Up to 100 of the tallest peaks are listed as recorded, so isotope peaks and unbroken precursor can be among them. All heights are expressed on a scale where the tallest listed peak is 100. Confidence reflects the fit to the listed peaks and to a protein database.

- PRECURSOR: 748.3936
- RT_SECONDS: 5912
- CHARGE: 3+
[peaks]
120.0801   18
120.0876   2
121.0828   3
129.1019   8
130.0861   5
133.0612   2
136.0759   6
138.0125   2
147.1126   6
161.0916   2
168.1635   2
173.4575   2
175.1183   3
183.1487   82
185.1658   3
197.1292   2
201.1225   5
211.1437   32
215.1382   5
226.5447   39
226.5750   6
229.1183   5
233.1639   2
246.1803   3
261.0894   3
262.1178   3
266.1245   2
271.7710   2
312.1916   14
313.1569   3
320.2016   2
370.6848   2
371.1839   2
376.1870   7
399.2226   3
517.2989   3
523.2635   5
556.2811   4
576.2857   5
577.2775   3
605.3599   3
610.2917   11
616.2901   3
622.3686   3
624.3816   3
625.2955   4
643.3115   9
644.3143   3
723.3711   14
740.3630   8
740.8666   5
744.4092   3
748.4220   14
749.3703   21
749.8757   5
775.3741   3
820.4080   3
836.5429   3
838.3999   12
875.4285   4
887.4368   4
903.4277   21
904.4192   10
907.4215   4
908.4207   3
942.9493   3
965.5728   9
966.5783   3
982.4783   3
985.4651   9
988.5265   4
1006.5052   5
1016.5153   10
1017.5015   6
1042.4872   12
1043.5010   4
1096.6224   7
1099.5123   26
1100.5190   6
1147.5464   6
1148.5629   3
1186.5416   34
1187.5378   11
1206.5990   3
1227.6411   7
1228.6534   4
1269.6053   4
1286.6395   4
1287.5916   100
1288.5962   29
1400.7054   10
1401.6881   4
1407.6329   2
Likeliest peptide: RGINDSPYIMMELVHQLVK (high, 99%)
Chemical formula: C99H163N27O28S2
Mass error: -0.6 ppm
Intensity explained: 19%
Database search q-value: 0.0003
From protein: L-lysine 2,3-aminomutase (ablA, A0ABX5QU99)
Specificity: one end was not made by the enzyme
Interpreted peaks: y1-H2O (129.1019) | y1-NH3 (130.0861) | imm. Y (136.0759) | y1 (147.1126) | y2 (246.1803) | b6-H2O(2+) (313.1569) | b7(2+) (370.6848) | b7(2+) iso1 (371.1839) | b5 (556.2811) | y5 (624.3816) | b6-H2O (625.2955) | b6 (643.3115) | b6 iso1 (644.3143) | b7 (740.3630) | y7 (836.5429) | a8 (875.4285) | b8 (903.4277) | b16(2+) (942.9493) | y8 (965.5728) | y8 iso1 (966.5783) | y17-H2O(2+) (1006.5052) | b9 (1016.5153) | y9 (1096.6224) | b10 (1147.5464) | y10 (1227.6411) | y10 iso1 (1228.6534) | b12 (1407.6329)

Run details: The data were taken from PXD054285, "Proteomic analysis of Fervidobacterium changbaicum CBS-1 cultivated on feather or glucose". The biological material was derived from Fervidobacterium changbaicum. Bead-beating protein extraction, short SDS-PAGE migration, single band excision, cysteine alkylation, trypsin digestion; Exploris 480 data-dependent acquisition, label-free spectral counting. Recorded for this sample: strain: CBS-1; genome: CP026721. The enzyme used for digestion was trypsin. Measured on Orbitrap Exploris 480.